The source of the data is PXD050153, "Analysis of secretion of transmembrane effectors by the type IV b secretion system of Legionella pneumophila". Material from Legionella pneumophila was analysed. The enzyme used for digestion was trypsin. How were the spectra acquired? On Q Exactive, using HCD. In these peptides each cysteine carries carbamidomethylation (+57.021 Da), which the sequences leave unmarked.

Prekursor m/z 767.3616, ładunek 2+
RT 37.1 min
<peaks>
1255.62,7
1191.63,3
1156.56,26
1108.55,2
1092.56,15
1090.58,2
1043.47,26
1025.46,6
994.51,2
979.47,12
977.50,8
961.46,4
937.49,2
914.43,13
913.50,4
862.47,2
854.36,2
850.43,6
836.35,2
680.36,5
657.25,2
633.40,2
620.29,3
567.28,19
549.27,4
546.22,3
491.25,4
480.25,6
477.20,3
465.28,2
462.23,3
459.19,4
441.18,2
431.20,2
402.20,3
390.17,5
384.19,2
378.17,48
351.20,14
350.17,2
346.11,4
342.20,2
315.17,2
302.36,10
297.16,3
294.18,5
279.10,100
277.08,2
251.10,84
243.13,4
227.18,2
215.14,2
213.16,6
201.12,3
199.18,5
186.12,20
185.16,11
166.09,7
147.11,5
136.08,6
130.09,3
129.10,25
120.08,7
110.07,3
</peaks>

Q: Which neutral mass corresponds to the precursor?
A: 1532.709 Da [(m/z − 1.00728) × 2].

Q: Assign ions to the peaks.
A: 166.09 y1, 294.18 y2, 351.20 y3, 480.25 y4, 567.28 y5, 680.36 y6, 914.43 y8, 1043.47 y9, 1156.56 y10, 1255.62 y11, 279.10 b2, 378.17 b3, 491.25 b4, 620.29 b5, 854.36 b7, 462.23 y4-H2O, 549.27 y5-H2O, 850.43 y8-CH4SO, 979.47 y9-CH4SO, 1025.46 y9-H2O, 1092.56 y10-CH4SO, 1191.63 y11-CH4SO, 836.35 b7-H2O, 251.10 a2, 350.17 a3, 185.16 internal VI-CO, 186.12 internal GK, 201.12 internal SL, 213.16 internal VI, 215.14 internal IE-CO, 243.13 internal IE, 277.08 internal EM[+15.9949], 297.16 internal EGK-H2O, 315.17 internal EGK, 342.20 internal VIE, 390.17 internal IEM[+15.9949], 402.20 internal SEGK, 477.20 internal IEM[+15.9949]S, 120.08 imm(F), 136.08 imm(Y)

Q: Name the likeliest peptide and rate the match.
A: DYVIEM[+15.9949]SLSEGKF (0.99)

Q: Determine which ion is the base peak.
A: m/z: 279.10 | Ion: b2 | Description: the first 2 residues (DY), charge 1+